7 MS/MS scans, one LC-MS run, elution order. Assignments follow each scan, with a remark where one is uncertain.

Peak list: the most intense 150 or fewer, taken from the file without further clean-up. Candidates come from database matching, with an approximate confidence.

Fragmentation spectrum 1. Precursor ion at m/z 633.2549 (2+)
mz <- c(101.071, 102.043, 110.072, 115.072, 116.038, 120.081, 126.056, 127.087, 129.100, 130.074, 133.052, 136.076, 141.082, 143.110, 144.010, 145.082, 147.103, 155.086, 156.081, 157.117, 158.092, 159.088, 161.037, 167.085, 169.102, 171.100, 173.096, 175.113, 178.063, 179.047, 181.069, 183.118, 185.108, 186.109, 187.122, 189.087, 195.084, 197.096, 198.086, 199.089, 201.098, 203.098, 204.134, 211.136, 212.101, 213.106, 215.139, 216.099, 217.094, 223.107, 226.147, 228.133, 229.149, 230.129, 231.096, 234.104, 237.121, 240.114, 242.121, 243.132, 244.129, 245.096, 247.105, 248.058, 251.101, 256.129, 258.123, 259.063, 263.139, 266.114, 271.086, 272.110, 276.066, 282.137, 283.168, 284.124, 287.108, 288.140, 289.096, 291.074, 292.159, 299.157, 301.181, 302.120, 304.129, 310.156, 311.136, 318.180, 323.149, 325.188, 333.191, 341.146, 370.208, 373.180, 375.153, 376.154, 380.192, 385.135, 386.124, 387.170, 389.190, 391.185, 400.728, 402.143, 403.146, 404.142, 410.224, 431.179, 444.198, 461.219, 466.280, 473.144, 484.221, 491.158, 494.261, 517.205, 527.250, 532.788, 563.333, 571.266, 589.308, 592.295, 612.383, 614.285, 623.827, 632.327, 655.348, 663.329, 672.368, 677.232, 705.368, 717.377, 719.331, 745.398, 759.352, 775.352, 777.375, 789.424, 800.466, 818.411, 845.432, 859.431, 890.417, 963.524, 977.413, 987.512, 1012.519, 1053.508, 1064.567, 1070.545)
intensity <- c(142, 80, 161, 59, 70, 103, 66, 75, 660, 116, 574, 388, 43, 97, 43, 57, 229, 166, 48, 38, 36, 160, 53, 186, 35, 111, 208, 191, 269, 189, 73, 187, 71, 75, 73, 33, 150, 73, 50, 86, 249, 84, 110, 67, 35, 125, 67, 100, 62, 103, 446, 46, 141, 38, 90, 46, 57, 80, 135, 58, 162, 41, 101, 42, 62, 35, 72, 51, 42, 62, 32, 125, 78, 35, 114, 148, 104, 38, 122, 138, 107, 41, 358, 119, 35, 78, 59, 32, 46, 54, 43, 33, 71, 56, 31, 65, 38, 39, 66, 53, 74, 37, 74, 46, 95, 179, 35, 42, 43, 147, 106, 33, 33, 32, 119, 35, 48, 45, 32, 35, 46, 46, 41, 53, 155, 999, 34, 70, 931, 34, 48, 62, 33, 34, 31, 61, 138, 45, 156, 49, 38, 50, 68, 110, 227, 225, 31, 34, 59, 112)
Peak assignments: y2 (204.13) | y3 (301.18) | y4 (461.22) | y6 (775.35) | y8 (977.41) | b2 (289.10) | b4 (491.16) | b5 (677.23) | y4-NH3 (444.20) | b2-H2O (271.09) | b4-H2O (473.14) | Q immonium (101.07)
Call: C[+57.0215]QSDWQC[+57.0215]PGK
Probability correct: 70%
Alternative assignments: anything else (confidence 30%)

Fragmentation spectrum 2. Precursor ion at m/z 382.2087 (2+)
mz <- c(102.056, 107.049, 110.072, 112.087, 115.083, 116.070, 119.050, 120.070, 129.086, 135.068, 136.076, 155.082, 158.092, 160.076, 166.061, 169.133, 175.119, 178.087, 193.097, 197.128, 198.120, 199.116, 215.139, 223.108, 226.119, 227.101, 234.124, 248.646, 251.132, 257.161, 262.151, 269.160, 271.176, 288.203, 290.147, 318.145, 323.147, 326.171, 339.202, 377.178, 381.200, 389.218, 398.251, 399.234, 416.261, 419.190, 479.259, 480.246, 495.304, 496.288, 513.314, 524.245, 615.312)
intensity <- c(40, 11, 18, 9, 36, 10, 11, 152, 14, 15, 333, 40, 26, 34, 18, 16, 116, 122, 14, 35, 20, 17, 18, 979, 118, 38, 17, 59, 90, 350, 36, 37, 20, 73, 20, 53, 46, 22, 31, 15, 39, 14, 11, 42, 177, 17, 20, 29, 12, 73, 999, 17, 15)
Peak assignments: y1 (175.12) | y2 (288.20) | b2 (155.08) | b3 (318.15) | b4 (419.19) | y1-NH3 (158.09) | y2-NH3 (271.18) | a3 (290.15) | R-NH3 immonium (112.09) | Y immonium (136.08)
Call: PGYTGIR
Probability correct: 30%
Alternative assignments: PGYTGLR (confidence 30%); anything else (confidence 40%)

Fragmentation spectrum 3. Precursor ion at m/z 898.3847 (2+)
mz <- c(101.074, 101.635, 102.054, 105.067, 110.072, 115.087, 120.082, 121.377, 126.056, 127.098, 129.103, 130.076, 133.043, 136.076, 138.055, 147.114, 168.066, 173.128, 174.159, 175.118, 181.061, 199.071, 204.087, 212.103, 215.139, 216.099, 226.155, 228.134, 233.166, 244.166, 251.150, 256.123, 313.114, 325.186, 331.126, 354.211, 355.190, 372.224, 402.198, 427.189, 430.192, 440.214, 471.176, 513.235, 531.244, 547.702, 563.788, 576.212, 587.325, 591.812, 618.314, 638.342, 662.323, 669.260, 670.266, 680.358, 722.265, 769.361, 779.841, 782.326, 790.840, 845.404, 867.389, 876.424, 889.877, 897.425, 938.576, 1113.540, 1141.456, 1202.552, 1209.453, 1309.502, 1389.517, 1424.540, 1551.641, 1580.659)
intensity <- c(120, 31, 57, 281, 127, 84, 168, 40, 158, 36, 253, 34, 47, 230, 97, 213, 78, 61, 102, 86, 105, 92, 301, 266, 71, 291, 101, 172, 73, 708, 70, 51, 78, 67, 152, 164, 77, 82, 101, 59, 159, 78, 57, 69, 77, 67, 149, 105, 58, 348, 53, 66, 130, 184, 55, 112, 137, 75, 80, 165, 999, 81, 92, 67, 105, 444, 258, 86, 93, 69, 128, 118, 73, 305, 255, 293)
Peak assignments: y1 (147.11) | y2 (244.17) | y3 (372.22) | y7 (867.39) | y9 (1141.46) | y13 (1580.66) | y13++ (790.84) | b2 (216.10) | b4 (427.19) | b7 (769.36) | b12 (1424.54) | y1-H2O (129.10) | y2-H2O (226.16) | y3-H2O (354.21) | y3-NH3 (355.19) | y13-NH3++ (782.33) | b2-NH3 (199.07) | p-NH3++ (889.88) | internal PNL (325.19) | internal PNLD (440.21) | F immonium (120.08) | C(cam) immonium (133.04)
Call: SQPNLDNC[+57.0215]PFNDQPK + a sodium ion in place of a proton (+21.982 Da) (site open)
Probability correct: 90%

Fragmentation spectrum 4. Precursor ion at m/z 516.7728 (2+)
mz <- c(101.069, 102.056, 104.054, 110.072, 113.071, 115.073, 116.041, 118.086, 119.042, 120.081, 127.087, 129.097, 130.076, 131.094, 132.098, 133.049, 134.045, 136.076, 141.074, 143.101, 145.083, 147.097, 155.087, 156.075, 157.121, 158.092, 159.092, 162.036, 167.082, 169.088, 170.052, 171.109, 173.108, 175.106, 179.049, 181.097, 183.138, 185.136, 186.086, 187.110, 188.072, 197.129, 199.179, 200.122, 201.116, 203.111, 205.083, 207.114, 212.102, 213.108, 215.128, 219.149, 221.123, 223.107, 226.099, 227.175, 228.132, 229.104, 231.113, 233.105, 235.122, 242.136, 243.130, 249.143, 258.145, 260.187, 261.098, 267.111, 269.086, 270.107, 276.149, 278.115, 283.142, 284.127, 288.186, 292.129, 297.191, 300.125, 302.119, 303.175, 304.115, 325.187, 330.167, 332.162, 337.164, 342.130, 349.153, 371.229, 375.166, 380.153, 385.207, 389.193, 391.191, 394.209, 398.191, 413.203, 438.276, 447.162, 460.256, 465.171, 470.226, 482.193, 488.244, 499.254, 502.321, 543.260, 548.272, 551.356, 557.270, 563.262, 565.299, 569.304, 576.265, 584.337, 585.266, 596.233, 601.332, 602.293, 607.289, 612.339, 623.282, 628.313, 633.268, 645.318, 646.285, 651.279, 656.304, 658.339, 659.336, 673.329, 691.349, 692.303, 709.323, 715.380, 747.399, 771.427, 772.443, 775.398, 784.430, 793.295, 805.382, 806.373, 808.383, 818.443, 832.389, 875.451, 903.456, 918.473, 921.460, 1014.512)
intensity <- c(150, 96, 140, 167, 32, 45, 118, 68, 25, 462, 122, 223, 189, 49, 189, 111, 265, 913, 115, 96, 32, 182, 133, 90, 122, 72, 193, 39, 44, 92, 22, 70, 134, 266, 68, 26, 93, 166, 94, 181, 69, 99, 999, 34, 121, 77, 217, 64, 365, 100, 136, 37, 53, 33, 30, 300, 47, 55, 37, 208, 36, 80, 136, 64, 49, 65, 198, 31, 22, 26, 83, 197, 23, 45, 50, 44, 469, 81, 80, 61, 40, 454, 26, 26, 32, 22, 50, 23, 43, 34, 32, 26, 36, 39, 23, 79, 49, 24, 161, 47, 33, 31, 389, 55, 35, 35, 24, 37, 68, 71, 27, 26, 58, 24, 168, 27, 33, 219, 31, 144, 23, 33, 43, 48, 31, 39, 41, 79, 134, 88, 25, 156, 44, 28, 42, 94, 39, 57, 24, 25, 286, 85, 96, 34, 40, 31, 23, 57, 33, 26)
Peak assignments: y1 (134.05) | y2 (205.08) | y4 (482.19) | y7 (709.32) | y8 (806.37) | b2 (227.18) | b5 (438.28) | b6 (551.36) | y4-NH3 (465.17) | y7-NH3 (692.30) | a2 (199.18) | internal PGG (212.10) | internal IPGG (325.19) | internal YNA (349.15) | internal PGGIYN (602.29) | Y immonium (136.08) | internal PGG isotope (213.11)
Call: IIPGGIYNAD
Probability correct: 50%
Alternative assignments: anything else (confidence 50%)

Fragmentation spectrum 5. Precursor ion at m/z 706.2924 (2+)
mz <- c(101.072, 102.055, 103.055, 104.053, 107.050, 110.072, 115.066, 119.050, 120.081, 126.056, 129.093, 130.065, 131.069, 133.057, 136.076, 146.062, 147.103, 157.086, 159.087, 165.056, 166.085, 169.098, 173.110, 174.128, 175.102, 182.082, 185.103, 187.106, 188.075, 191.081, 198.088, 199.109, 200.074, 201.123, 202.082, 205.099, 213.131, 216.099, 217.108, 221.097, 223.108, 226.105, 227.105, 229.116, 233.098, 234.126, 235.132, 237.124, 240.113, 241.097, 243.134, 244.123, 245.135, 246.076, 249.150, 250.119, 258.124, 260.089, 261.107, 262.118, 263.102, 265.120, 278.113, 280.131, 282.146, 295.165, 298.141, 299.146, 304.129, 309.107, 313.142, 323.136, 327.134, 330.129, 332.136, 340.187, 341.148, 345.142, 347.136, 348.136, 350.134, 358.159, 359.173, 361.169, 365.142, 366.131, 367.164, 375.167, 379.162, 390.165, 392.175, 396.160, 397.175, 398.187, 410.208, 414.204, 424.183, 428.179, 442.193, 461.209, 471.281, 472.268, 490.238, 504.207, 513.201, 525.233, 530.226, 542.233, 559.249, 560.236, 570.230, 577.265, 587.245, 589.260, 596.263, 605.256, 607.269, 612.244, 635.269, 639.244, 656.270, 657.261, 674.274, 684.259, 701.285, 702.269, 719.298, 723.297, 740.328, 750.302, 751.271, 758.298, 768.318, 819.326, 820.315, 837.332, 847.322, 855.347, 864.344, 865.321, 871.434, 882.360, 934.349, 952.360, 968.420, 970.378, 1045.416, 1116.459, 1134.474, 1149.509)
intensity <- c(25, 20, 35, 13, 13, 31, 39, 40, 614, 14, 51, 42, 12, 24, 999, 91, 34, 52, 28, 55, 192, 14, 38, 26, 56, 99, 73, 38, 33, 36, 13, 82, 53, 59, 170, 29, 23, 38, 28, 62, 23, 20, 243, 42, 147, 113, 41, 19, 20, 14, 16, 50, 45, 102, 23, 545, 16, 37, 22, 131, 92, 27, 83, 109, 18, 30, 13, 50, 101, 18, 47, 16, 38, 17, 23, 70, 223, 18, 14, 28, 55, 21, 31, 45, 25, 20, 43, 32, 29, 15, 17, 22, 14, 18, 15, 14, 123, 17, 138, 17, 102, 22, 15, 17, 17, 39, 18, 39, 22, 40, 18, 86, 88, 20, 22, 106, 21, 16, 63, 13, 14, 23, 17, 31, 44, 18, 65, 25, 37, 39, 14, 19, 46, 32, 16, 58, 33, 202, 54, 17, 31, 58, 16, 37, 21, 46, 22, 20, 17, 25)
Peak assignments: y1 (166.09) | y2 (280.13) | y3 (367.16) | y4 (530.23) | y9 (1134.47) | b2 (278.11) | b3 (375.17) | b4 (504.21) | b6 (719.30) | b7 (882.36) | b8 (1045.42) | y2-H2O (262.12) | y2-NH3 (263.10) | y3-NH3 (350.13) | y4-NH3 (513.20) | y9-H2O (1116.46) | b6-H2O (701.29) | b6-NH3 (702.27) | b7-H2O (864.34) | b7-NH3 (865.32) | a2 (250.12) | internal ENT (345.14) | internal YSN-H2O (347.14) | internal YSN (365.14) | internal NTY (379.16) | internal YPE (390.17) | internal TYY (428.18) | internal PENT (442.19) | internal PENTY (605.26) | internal PENTYY (768.32) | E immonium (102.06) | F immonium (120.08) | Y immonium (136.08)
Call: NYPENTYYSNF
Probability correct: 85%
Alternative assignments: anything else (confidence 15%)

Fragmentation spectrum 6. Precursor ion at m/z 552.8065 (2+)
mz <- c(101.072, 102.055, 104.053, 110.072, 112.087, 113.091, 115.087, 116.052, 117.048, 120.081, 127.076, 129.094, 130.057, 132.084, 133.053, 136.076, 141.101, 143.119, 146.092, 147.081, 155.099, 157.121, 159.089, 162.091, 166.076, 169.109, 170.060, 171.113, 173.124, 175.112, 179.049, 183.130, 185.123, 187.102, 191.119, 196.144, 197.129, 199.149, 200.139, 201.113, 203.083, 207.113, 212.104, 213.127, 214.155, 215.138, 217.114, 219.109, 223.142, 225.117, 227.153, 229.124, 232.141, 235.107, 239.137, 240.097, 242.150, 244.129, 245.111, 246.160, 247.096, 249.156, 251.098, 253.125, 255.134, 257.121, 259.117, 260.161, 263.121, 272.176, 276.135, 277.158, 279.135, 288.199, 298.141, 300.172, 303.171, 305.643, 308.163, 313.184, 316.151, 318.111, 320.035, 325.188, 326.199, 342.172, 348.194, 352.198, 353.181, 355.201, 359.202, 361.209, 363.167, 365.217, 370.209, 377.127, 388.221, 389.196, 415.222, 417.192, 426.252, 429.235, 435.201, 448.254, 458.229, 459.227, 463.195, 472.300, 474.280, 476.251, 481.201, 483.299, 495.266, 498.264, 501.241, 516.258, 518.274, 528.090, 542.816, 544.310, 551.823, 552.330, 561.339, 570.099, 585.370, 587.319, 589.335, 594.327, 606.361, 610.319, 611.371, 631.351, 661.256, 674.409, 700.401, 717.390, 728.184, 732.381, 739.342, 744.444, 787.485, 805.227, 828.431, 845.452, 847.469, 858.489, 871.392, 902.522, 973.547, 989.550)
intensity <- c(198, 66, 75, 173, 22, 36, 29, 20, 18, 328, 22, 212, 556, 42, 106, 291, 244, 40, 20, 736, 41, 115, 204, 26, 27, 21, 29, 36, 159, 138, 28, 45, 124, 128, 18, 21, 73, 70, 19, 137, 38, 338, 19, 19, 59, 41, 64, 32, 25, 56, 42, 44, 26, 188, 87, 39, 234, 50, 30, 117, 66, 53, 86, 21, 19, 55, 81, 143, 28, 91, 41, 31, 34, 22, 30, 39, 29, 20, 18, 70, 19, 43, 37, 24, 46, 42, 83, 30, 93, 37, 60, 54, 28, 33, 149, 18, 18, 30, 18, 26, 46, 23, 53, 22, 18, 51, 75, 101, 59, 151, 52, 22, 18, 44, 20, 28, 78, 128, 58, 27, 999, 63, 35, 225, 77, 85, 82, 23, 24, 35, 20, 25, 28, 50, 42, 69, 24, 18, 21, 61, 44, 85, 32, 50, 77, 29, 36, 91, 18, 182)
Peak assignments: y2 (260.16) | y3 (388.22) | b2 (235.11) | b3 (348.19) | b4 (476.25) | b5 (589.34) | b6 (717.39) | b7 (845.45) | y2-H2O (242.15) | y3-H2O (370.21) | y4-H2O (498.26) | b4-NH3 (459.23) | b7-NH3 (828.43) | a2 (207.11) | a4 (448.25) | a5 (561.34) | Q immonium (101.07) | Y immonium (136.08)
Call: YALQLQQIQ
Probability correct: 80%
Alternative assignments: anything else (confidence 20%)

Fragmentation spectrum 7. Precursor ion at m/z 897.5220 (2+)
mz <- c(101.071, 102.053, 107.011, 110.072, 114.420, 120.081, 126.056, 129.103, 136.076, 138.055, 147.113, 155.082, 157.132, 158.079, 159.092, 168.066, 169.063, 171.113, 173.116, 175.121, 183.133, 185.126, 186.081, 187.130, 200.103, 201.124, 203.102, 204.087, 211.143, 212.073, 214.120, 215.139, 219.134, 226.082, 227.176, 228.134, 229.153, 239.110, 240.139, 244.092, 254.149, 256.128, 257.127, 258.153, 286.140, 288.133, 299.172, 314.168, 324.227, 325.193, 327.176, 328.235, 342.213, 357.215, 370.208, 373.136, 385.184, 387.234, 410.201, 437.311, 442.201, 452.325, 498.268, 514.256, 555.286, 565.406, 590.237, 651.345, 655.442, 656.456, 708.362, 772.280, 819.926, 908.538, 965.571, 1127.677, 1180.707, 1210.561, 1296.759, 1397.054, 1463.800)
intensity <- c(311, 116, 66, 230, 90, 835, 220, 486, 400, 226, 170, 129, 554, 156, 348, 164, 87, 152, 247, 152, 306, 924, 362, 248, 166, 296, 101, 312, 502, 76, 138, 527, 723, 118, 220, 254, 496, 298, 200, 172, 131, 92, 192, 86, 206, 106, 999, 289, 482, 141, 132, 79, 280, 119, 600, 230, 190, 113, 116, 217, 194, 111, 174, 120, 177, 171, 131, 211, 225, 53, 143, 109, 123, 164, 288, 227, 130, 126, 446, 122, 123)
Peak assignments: y2 (219.13) | y6 (655.44) | y12 (1296.76) | b2 (185.13) | b3 (299.17) | b4 (370.21) | b5 (498.27) | b6 (555.29) | y2-H2O (201.12) | b7-NH3 (651.35) | a2 (157.13) | a4 (342.21) | internal AQG (257.13) | internal GLD (286.14) | internal PLI (324.23) | internal VEK (357.22) | internal PLIL (437.31) | internal KPLI (452.33) | Q immonium (101.07)
Call: ALNAQGLDVEKPLILTV
Probability correct: 70%
Alternative assignments: anything else (confidence 30%)

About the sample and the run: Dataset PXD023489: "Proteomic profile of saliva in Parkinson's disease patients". Organism(s): Homo sapiens. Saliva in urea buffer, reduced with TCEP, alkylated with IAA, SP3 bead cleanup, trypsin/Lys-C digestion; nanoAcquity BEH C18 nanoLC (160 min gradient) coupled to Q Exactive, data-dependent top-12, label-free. Recorded for this sample: material: saliva. Protease used: trypsin. MS/MS acquired on Q Exactive.